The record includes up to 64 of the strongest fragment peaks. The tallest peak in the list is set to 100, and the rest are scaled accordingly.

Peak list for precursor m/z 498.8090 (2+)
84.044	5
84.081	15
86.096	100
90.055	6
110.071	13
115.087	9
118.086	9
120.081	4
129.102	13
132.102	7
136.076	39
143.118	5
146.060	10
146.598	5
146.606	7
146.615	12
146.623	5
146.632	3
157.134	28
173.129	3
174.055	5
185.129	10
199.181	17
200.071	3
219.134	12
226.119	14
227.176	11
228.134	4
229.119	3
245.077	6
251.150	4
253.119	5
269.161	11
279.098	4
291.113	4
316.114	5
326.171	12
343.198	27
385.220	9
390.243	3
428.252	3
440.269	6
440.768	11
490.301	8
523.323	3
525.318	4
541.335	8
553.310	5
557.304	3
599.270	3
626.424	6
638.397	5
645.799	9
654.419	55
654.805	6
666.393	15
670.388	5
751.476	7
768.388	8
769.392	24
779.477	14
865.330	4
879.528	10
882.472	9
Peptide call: KGIELIPQV (very high, 98%)
Molecular formula: C46H81N11O13
Matched intensity: 39%
Cleavages seen: 5 of 8
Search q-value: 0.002
Observed mass: 995.603 Da
Order not shown by the fragments: K1-E4
Ions assigned: 84.044 Imm-E-H2O, 84.081 Imm-K-NH3, 86.096 Imm-L/I, 118.086 y1, 228.134 y2-H2O, 229.119 y2-NH3, 326.171 y3-NH3, 343.198 y3, 428.252 b4, 440.269 b8^2, 523.323 b5-H2O, 541.335 b5, 626.424 a6, 654.419 b6, 751.476 b7, 879.528 b8
Further peaks fit a co-eluting peptide: RIDPALLTV, charge 2, m/z 499.31; its peaks: 219.134 y2, 385.220 b3, 553.310 b5, 666.393 b6, 779.477 b7

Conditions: organism=Homo sapiens. Sample conditions: run type: fraction series; strain: SK-N-MC expressing HLA-A*02:01; material: cells; health: Ewing sarcoma; treatment: interferon gamma; dose: 100 IU/mL; time: 24 h; extract: HLA class I peptides (bb7.2 immunoprecipitation); fraction: 4. These peptides were analyzed without prior protease digestion. Mass spectrometer Orbitrap Fusion, fragmentation HCD.